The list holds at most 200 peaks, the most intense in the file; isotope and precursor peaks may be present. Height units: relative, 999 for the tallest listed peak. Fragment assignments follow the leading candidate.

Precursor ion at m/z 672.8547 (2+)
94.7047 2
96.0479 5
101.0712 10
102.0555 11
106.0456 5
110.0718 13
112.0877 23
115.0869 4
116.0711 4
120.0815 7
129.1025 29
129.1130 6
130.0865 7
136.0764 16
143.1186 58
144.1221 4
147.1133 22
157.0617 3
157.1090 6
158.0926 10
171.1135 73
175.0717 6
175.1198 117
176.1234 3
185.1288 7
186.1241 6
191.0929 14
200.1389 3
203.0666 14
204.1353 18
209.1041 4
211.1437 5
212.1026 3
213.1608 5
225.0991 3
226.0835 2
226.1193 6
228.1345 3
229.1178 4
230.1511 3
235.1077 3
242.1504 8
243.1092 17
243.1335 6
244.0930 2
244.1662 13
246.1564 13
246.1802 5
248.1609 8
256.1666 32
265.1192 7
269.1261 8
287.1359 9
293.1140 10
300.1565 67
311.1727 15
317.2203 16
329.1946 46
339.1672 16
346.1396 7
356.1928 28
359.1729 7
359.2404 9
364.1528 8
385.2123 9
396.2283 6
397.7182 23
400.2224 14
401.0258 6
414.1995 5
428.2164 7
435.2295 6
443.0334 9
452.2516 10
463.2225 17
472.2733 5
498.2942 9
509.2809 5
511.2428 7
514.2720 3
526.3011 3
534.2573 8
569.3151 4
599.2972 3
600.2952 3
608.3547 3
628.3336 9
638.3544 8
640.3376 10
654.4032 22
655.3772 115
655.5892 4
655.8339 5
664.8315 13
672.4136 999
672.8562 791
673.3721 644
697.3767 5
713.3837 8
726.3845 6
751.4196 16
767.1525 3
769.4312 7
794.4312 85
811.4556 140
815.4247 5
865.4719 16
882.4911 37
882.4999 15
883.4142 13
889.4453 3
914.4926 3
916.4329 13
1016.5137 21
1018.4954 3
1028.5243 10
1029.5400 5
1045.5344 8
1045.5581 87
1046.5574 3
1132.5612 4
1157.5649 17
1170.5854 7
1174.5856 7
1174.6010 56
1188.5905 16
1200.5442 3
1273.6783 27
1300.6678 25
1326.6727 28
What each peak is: y1 175.1198 | y3 329.1946 | y7 811.4556 | y8 882.4911 | y9 1045.5581 | y10 1174.6010 | y11 1273.6783 | b2 171.1135 | b3 300.1565 | b4 463.2225 | b5 534.2573 | b9 1016.5137 | b11 1170.5854 | y1-H2O 157.1090 | y1-NH3 158.0926 | y5-NH3 569.3151 | y6-NH3 697.3767 | y7-NH3 794.4312 | y7-NH3^2 397.7182 | y8-NH3 865.4719 | y9-NH3 1028.5243 | y9-H2O^2 514.2720 | y10-NH3 1157.5649 | y11-H2O^2 628.3336 | a2 143.1186 | parent^2 672.8562 | int PQ 226.1193 | int VE 229.1178 | int YA 235.1077 | int EY-CO 265.1192 | int EY 293.1140 | int EYA-H2O 346.1396 | int EYA 364.1528 | imm Q 101.0712 | imm E 102.0555 | imm R-NH3 112.0877 | imm R 129.1130 | imm Y 136.0764 | a2 isotope 144.1221 | y1 isotope 176.1234 | y9 isotope 1046.5574
Top hit: AVEYAPQTRPGR (confident, 99%)
Chemical formula: C58H93N19O18 | Theoretical neutral mass: 1343.6946 Da | Precursor mass error: +0.2 ppm | Matched intensity: 42% | Bonds covered: 7 of 11 | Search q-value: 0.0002 | Source protein: Glycerol-1-phosphate dehydrogenase (NAD(P)+) (egsA, A0ABY3YUK8) | Protein positions: 315-326 | Organism: Streptomyces rimosus

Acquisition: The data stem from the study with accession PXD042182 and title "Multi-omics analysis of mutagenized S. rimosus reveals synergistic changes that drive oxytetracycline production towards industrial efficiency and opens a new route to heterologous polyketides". The sample originates from Streptomyces rimosus subsp. rimosus. Sample details: material: cells. The sample was digested using trypsin. Acquisition was done on Q Exactive HF. Multiply charged fragments may be listed at their singly charged m/z, since the data were charge-deconvoluted.